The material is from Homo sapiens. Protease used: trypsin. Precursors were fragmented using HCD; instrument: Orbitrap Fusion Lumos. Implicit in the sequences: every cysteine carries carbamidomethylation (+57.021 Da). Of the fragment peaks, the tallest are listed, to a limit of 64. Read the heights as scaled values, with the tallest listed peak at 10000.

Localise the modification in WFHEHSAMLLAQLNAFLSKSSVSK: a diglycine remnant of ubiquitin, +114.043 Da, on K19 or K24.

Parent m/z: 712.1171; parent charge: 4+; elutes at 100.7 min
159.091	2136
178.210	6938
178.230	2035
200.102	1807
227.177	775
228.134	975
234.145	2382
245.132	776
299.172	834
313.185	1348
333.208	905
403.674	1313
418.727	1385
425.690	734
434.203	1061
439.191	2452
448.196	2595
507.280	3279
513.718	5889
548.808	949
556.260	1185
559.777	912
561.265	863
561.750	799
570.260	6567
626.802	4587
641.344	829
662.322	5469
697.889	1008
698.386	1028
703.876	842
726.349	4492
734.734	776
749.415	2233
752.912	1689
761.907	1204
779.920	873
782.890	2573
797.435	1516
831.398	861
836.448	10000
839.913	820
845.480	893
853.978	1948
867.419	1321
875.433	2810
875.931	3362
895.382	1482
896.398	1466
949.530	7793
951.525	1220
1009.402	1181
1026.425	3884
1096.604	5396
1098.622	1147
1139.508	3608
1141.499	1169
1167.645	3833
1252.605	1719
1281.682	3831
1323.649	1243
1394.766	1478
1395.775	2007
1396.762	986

The ion evidence from y2 at 234.145, y3 at 333.208 and y5 at 507.280 matches a modified K19 and not a modification on K24. Site = K19; peptide = WFHEHSAMLLAQLNAFLSK(+114.04)SSVSK.

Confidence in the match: confident
Matched peaks: 234.145 [y2]; 333.208 [y3]; 507.280 [y5]; 749.415 [y6]; 836.448 [y7]; 418.727 [y7^2+]; 949.530 [y8]; 1096.604 [y9]; 548.808 [y9^2+]; 1167.645 [y10]; 1281.682 [y11]; 641.344 [y11^2+]; 1394.766 [y12]; 697.889 [y12^2+]; 761.907 [y13^2+]; 797.435 [y14^2+]; 853.978 [y15^2+]; 895.382 [b7]; 448.196 [b7^2+]; 1026.425 [b8]; 513.718 [b8^2+]; 1139.508 [b9]; 570.260 [b9^2+]; 1252.605 [b10]; 626.802 [b10^2+]; 1323.649 [b11]; 662.322 [b11^2+]; 726.349 [b12^2+]; 782.890 [b13^2+]; 839.913 [b14^2+]; 875.433 [b15^2+]; 752.912 [y13-H2O^2+]; 403.674 [b6-H2O^2+]; 439.191 [b7-H2O^2+]; 831.398 [b14-NH3^2+]; 200.102 [int AQ]; 227.177 [int LL]; 228.134 [int LN]; 245.132 [int ML]; 299.172 [int LNA]; 313.185 [int LAQ]; 159.091 [imm(W)]; 698.386 [y12^2+ 13C]; 875.931 [b15^2+ 13C]; 1395.775 [y12 13C]